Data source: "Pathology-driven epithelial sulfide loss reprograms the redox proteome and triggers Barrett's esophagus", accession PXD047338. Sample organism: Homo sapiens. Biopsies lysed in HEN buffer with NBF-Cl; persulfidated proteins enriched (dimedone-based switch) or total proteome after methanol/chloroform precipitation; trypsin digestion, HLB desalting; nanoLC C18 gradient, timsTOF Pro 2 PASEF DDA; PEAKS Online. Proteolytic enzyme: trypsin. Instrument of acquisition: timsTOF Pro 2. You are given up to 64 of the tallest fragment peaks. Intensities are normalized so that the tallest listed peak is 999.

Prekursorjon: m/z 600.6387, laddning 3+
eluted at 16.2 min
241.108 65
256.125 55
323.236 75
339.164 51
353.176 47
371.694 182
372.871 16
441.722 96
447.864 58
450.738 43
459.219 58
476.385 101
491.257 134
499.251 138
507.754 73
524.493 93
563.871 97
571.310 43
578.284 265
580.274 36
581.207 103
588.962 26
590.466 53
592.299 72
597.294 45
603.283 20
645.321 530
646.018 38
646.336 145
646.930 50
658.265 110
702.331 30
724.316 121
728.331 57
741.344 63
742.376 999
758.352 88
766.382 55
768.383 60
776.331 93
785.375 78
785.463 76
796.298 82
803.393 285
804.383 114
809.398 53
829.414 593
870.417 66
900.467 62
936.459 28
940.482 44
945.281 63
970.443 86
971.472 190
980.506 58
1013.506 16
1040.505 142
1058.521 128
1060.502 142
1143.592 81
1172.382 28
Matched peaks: [(491.257, "y_5"), (645.321, "y_7 +PG"), (742.376, "y_8 +P"), (371.694, "y_8 2+"), (829.414, "y_9 +S"), (900.467, "y_10 +A"), (450.738, "y_10 2+"), (499.251, "y_11 2+ +P"), (702.331, "b_7"), (803.393, "b_8 +T"), (971.472, "b_10 +PA"), (1058.521, "b_11 +S"), (578.284, "b_12 2+ +P"), (256.125, "b_5-NH3 2+"), (597.294, "b_6-H2O"), (785.375, "b_8-H2O"), (441.722, "b_9-H2O 2+"), (1040.505, "b_11-H2O"), (804.383, "b_18-H2O 2+"), (339.164, "SPPG internal")]
Peptide matches:
1. STKPNSSTPASPPGTASGR - 90%
Calculated mass: 1798.8810 Da
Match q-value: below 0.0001
Protein: B-cell linker protein (BLNK, Q8WV28)
Residues: 209-227
Species: Homo sapiens
Observed mass: 1798.894 Da
Order taken from the database: S1-S7, P13-G14, T15-R19